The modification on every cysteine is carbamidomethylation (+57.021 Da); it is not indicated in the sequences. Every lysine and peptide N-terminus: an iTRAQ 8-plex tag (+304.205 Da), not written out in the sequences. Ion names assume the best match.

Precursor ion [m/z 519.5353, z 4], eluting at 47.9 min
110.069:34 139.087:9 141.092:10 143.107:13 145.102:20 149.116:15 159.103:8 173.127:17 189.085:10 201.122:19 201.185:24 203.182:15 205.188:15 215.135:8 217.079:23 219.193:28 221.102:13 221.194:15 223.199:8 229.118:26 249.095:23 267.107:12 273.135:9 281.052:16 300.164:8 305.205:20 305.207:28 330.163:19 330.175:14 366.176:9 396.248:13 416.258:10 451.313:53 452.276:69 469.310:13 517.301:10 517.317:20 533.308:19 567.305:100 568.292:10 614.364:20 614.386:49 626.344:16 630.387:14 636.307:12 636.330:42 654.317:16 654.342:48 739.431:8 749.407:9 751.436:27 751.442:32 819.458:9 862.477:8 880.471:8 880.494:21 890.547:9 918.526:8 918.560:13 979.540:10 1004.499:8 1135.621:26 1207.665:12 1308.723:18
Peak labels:
mz,ion
451.313,y1 +K
614.386,y2 +Y
751.442,y3 +H
880.494,y4 +E
979.540,y5 +V
1207.665,y7 +DL
1308.723,y8 +T
452.276,b1 +F
567.305,b2 +D
654.342,b3 +S
862.477,y4-18
636.330,b3-18
749.407,b4-18
626.344,a3
173.127,internal SL-28
201.122,internal SL
229.118,internal DL
267.107,internal EH
366.176,internal VEH
110.069,immonium H
Putative peptide: FDSLTDLVEHYK
Reliability: 99%
Alternative assignments: none close
PTMs: only the fixed ones; Mass error: -3.6 ppm; Explained intensity: 48%; Bonds covered: 10 of 11; Protein match: Tyrosine-protein phosphatase non-receptor type (PTPN11, A0ABI7YC72); Organism: Felis catus; Observed mass: 2074.112 Da; Residues whose order the peaks leave open: D6-L7

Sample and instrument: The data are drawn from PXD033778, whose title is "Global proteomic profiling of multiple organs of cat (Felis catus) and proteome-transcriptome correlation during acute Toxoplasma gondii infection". organism=Felis catus. Experimental condition: time: 7 days post-infection. Proteins were proteolysed with trypsin. Spectra were acquired on TripleTOF 5600.